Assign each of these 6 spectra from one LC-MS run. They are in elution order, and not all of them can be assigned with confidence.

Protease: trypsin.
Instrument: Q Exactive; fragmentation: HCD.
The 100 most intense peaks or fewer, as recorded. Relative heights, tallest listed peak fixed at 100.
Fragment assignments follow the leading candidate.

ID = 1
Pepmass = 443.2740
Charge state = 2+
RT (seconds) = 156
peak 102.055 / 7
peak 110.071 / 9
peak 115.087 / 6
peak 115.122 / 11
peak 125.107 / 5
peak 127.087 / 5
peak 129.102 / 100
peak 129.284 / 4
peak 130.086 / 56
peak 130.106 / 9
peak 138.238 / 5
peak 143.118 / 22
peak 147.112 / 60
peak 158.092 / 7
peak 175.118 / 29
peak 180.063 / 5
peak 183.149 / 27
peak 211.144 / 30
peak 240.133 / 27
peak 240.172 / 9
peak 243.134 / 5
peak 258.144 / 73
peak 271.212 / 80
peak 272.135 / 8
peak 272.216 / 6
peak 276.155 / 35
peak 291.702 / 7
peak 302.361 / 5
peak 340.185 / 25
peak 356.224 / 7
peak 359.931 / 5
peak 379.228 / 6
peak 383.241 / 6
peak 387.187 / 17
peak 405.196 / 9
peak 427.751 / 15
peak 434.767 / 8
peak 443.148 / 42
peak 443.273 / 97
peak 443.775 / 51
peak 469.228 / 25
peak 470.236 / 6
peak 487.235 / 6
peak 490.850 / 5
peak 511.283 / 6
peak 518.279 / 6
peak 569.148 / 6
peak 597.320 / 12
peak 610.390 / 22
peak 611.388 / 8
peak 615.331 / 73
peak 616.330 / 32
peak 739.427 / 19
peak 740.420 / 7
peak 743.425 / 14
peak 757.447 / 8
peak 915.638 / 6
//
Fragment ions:
y1+ 147.112
y2+ 276.155
y3+ 405.196
y4+ 518.279
y5+ 615.331
y6+ 743.425
b2+ 271.212
b5+ 610.390
b6+ 739.427
y1-H2O+ 129.102
y1-NH3+ 130.086
y2-H2O+ 258.144
y3-H2O+ 387.187
y5-H2O+ 597.320
a1+ 115.122
prec++ 443.273
PL-CO internal 183.149
PL internal 211.144
LE internal 243.134
PLE internal 340.185
PLEE internal 469.228
Imm-E 102.055
y1-H2O+ 13C 130.106
b2+ 13C 272.216
prec++ 13C 443.775
PLEE internal 13C 470.236
b5+ 13C 611.388
y5+ 13C 616.330
Suggested sequence: K(me)KPLEEK, probability 80% / KK(me)PLEEK, probability 5%

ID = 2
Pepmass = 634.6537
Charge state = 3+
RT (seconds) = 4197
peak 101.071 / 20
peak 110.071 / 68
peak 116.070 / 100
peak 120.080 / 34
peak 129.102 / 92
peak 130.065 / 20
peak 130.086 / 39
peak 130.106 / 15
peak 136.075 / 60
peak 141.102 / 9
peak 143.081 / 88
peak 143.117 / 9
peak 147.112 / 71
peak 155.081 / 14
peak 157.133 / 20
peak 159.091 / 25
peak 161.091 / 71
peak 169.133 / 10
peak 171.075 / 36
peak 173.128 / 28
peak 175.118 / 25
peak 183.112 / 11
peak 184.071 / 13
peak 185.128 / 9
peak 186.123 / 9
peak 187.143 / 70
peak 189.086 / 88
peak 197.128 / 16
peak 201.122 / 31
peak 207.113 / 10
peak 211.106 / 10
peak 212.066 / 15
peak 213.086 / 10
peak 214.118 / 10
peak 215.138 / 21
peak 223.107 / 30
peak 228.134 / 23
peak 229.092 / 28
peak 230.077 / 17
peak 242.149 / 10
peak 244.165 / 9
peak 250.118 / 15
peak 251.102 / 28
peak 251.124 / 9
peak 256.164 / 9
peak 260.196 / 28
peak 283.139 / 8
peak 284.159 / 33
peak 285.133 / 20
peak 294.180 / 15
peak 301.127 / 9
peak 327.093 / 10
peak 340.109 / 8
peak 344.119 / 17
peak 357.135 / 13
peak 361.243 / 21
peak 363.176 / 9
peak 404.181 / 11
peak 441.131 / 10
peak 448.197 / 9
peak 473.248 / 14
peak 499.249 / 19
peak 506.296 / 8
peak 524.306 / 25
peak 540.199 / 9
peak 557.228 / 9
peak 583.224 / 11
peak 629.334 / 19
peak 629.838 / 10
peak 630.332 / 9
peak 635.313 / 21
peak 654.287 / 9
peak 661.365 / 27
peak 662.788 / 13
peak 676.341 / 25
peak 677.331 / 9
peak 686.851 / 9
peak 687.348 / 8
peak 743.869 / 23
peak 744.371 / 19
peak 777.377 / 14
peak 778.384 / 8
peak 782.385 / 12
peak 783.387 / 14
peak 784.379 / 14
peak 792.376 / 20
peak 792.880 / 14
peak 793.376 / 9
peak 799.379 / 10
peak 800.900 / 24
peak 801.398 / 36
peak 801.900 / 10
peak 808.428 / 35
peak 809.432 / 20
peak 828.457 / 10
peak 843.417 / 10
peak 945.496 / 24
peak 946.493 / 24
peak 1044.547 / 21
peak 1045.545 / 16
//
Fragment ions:
y1+ 147.112
y2+ 260.196
y3+ 361.243
y4+ 524.306
y5+ 661.365
y6+ 808.428
y7+ 945.496
y7++ 473.248
y8+ 1044.547
y10++ 629.334
y11++ 686.851
y12++ 743.869
y13++ 800.900
b2+ 189.086
y1-H2O+ 129.102
y1-NH3+ 130.086
y4-H2O+ 506.296
y13-NH3++ 792.376
b2-H2O+ 171.075
b3-H2O+ 284.159
a2+ 161.091
NNN(deam) internal 344.119
FHY internal 448.197
Imm-H 110.071
Imm-F 120.080
Imm-Y 136.075
y1-H2O+ 13C 130.106
y10++ 13C 629.838
y11++ 13C 687.348
y12++ 13C 744.371
y13-NH3++ 13C 792.880
y13-NH3++ 13C2 793.376
y13++ 13C 801.398
y13++ 13C2 801.900
y6+ 13C 809.432
y7+ 13C 946.493
y8+ 13C 1045.545
Suggested sequence: STINNN(deam)NVVHFHYTLK, probability 80% / STINNNN(deam)VVHFHYTLK, probability 15%

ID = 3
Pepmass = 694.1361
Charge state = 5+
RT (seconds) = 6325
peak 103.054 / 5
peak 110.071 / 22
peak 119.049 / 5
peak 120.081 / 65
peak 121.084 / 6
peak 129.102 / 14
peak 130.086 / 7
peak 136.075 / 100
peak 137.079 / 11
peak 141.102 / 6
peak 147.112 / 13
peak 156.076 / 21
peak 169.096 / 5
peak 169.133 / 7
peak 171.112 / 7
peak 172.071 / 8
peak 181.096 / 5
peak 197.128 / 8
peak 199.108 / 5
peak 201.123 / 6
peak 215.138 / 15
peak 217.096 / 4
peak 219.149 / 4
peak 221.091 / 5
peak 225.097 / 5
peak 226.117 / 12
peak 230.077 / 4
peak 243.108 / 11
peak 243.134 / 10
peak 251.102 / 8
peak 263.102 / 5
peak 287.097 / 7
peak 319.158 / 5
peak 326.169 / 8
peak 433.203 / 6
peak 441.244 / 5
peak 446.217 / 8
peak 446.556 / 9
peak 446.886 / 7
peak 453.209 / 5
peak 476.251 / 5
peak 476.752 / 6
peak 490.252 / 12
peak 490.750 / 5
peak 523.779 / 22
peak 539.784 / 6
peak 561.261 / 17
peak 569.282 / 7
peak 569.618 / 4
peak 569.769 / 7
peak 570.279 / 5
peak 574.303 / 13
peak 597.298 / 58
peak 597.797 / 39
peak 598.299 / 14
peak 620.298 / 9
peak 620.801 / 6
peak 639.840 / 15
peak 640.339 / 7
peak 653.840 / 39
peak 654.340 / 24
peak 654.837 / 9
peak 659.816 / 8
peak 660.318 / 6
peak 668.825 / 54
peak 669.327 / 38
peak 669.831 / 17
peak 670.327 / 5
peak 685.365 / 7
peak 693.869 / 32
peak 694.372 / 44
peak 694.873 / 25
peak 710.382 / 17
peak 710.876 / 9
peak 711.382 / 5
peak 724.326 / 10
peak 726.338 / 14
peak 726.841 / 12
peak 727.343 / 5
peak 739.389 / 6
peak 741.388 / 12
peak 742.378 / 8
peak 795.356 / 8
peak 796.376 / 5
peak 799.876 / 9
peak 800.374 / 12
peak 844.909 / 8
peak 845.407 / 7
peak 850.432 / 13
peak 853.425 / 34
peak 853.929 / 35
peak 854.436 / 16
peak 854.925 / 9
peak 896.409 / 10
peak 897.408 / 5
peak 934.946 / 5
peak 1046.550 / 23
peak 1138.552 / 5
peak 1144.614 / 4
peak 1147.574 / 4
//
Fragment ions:
y1+ 147.112
y3+ 319.158
y4+ 433.203
y6+ 561.261
y7+ 724.326
y8+ 795.356
y9+ 896.409
y11+ 1138.552
y11++ 569.769
y12++ 620.298
y13++ 668.825
y13+++ 446.217
y14++ 726.338
y15++ 799.876
b6+ 741.388
b8++ 490.252
b9++ 539.784
b10++ 597.298
b11++ 653.840
b12++ 710.382
b15++ 853.425
b15+++ 569.282
b16++ 934.946
y1-H2O+ 129.102
y1-NH3+ 130.086
y13-H2O++ 659.816
b15-NH3++ 844.909
LG internal 171.112
GN internal 172.071
PT-H2O internal 181.096
PT internal 199.108
YG internal 221.091
ND internal 230.077
GAN internal 243.108
FD internal 263.102
GND internal 287.097
PTGK(cam) internal 441.244
DTHV internal 453.209
Imm-H 110.071
Imm-F 120.081
Imm-Y 136.075
Imm-F 13C 121.084
Imm-Y 13C 137.079
y13+++ 13C 446.556
y13+++ 13C2 446.886
b8++ 13C 490.750
b15+++ 13C 569.618
b10++ 13C 597.797
b10++ 13C2 598.299
y12++ 13C 620.801
b11++ 13C 654.340
b11++ 13C2 654.837
y13-H2O++ 13C 660.318
y13++ 13C 669.327
y13++ 13C2 669.831
y13++ 13C3 670.327
y14++ 13C 726.841
y14++ 13C2 727.343
y15++ 13C 800.374
b15-NH3++ 13C 845.407
b15++ 13C 853.929
b15++ 13C2 854.436
y9+ 13C 897.408
Suggested sequence: LRDIQDTHVDLLGNDYFDPTGK(cam)TAYGANGDK, probability 75%

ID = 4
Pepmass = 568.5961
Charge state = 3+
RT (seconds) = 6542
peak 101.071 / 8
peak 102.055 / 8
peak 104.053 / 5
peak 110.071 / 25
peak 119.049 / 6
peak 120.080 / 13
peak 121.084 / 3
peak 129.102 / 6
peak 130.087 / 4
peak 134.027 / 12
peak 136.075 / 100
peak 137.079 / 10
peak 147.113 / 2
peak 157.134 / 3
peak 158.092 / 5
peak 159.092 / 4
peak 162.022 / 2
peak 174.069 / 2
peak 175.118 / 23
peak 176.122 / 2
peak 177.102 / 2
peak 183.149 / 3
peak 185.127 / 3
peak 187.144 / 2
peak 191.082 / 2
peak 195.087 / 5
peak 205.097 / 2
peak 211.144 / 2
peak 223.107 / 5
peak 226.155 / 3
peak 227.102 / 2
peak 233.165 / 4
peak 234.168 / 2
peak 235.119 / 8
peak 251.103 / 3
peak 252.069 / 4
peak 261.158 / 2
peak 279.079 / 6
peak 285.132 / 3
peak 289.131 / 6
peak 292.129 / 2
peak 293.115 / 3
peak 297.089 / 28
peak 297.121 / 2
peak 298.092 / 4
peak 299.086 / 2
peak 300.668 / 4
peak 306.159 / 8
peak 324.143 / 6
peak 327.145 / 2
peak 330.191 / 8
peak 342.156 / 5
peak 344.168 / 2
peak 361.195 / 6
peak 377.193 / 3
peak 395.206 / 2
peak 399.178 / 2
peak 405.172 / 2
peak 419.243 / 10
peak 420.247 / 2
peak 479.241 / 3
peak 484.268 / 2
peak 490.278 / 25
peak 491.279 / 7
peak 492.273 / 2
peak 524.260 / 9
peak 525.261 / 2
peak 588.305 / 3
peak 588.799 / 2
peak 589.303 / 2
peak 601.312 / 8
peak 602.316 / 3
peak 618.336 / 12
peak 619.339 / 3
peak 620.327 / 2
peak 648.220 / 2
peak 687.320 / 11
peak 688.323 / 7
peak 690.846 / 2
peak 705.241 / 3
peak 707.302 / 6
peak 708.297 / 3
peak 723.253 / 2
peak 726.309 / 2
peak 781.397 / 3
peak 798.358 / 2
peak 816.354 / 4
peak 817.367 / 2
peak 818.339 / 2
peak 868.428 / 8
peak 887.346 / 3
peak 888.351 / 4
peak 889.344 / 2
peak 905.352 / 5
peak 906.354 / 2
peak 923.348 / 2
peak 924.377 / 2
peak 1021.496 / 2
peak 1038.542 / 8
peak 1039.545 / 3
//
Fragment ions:
y1+ 175.118
y2+ 306.159
y3+ 419.243
y4+ 490.278
y5+ 618.336
y6+ 781.397
y7+ 868.428
y9+ 1038.542
y10++ 588.305
y1-NH3+ 158.092
y2-NH3+ 289.131
y5-NH3+ 601.312
y9-NH3+ 1021.496
AI-CO internal 157.134
GF-CO internal 177.102
AI internal 185.127
HG internal 195.087
GF internal 205.097
SY-CO internal 223.107
SY internal 251.103
FH internal 285.132
YQ internal 292.129
GFH internal 342.156
GFHG internal 399.178
Imm-Q 101.071
Imm-M 104.053
Imm-H 110.071
Imm-F 120.080
Imm-Y 136.075
Imm-F 13C 121.084
Imm-Y 13C 137.079
y1+ 13C 176.122
y3+ 13C 420.247
y4+ 13C 491.279
y5-NH3+ 13C 602.316
y5+ 13C 619.339
y9+ 13C 1039.545
Suggested sequence: C(cam)YGFHGLSYQAIMR selected as M+1, probability 99%
Bond coverage: 9 of 13
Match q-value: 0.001

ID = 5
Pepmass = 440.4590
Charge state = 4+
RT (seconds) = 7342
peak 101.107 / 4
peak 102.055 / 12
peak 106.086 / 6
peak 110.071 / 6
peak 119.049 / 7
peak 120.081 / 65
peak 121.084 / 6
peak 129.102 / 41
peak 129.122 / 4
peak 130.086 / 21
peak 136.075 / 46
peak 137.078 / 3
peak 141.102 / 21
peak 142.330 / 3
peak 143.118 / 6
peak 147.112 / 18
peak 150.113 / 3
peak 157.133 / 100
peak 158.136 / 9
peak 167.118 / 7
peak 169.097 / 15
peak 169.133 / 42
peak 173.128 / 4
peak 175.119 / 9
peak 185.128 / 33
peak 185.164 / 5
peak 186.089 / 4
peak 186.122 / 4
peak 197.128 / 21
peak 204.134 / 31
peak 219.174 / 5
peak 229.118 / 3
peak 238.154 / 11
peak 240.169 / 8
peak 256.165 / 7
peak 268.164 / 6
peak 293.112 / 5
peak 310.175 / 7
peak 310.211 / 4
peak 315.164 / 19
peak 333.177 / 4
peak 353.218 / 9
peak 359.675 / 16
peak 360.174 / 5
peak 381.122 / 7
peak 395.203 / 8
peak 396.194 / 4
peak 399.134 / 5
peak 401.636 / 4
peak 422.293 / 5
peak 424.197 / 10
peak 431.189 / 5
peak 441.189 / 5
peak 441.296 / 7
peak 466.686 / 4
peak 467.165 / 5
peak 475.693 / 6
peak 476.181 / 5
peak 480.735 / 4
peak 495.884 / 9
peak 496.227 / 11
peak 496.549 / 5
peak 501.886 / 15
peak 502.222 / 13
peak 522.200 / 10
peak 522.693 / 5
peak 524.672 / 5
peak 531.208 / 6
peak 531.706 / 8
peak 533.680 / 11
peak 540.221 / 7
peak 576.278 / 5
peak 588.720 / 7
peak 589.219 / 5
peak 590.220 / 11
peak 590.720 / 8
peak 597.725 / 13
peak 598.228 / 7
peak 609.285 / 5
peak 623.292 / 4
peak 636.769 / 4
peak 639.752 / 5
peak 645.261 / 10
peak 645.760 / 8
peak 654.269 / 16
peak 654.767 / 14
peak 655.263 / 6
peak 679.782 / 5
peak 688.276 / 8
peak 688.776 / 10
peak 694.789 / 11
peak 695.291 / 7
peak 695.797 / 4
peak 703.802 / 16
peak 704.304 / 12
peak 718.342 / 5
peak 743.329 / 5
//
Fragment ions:
y1+ 147.112
y2+ 204.134
y3+ 333.177
y10++ 597.725
y11++ 654.269
y12++ 703.802
b2+ 185.128
b3+ 256.165
b4+ 353.218
b7+ 718.342
y1-H2O+ 129.102
y1-NH3+ 130.086
y2-H2O+ 186.122
y3-H2O+ 315.164
y10-H2O++ 588.720
y11-H2O++ 645.261
y12-H2O++ 694.789
y13-H2O++ 743.329
b2-H2O+ 167.118
b3-H2O+ 238.154
a2+ 157.133
AP-CO internal 141.102
AP internal 169.097
PV-CO internal 169.133
PV internal 197.128
APV internal 268.164
EY internal 293.112
PVL internal 310.211
Imm-K 101.107
Imm-E 102.055
Imm-Y 136.075
Imm-Y 13C 137.078
a2+ 13C 158.136
y10-H2O++ 13C 589.219
y10++ 13C 598.228
y11-H2O++ 13C 645.760
y11++ 13C 654.767
y11++ 13C2 655.263
y12-H2O++ 13C 695.291
y12-H2O++ 13C2 695.797
y12++ 13C 704.304
Suggested sequence: AIAPVLDELSSEYEGK plus a potassium ion in place of a proton (+37.956 Da), site not determined, probability 90%

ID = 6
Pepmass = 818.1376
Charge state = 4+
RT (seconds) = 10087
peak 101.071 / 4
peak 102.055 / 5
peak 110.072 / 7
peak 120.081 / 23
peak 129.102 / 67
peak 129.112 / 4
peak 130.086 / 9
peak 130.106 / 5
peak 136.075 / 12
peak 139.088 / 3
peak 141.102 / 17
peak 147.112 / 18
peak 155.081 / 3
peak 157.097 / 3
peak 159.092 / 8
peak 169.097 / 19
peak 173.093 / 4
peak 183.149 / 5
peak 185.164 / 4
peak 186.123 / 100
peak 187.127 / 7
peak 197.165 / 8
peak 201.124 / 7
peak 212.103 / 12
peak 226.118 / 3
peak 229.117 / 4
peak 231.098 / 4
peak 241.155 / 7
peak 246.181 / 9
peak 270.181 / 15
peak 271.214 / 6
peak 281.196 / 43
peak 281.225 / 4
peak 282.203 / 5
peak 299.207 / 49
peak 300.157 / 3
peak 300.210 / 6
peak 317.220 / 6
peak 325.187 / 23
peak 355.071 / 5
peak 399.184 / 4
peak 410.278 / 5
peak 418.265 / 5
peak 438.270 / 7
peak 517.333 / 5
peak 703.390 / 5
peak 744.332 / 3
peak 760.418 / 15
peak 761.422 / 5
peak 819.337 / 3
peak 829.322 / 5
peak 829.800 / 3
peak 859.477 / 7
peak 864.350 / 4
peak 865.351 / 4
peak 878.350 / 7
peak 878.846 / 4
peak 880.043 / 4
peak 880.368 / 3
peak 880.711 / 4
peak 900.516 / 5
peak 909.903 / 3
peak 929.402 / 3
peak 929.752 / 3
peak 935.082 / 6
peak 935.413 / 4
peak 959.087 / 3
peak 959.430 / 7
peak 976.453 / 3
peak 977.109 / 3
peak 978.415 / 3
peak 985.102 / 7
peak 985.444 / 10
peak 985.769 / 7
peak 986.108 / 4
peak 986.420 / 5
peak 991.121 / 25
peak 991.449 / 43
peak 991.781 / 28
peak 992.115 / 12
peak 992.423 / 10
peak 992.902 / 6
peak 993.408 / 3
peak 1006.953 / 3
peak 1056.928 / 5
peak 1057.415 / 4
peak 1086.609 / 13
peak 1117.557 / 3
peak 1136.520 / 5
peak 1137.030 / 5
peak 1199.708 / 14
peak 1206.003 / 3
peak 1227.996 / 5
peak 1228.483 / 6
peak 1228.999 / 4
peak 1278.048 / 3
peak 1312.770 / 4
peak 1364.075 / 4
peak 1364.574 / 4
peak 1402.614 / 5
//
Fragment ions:
y1+ 147.112
y2+ 246.181
y3+ 317.220
y4+ 418.265
y5+ 517.333
y7+ 703.390
y8+ 760.418
y9+ 859.477
y11+ 1117.557
y21++ 1136.520
y26+++ 935.082
y28+++ 991.121
b2+ 186.123
b3+ 299.207
b28+++ 985.102
y1-H2O+ 129.102
y1-NH3+ 130.086
y4-NH3++ 201.124
y24-H2O++ 1278.048
b2-NH3+ 169.097
b3-H2O+ 281.196
b3-H2O++ 141.102
a3+ 271.214
AT-H2O internal 155.081
GV internal 157.097
AT internal 173.093
DI internal 229.117
TE internal 231.098
PATE internal 399.184
KIPA internal 410.278
Imm-E 102.055
Imm-H 110.072
Imm-F 120.081
y1-H2O+ 13C 130.106
b2+ 13C 187.127
b3+ 13C 300.210
y8+ 13C 761.422
y26+++ 13C 935.413
b28+++ 13C 985.444
y28+++ 13C 991.449
y28+++ 13C2 991.781
y28+++ 13C3 992.115
y21++ 13C 1137.030
Suggested sequence: GKIPATEEGDIFGHEFMGVVEEVGADVTAVK and a calcium ion in place of two protons (+37.947 Da), position not fixed by the fragments, probability 40%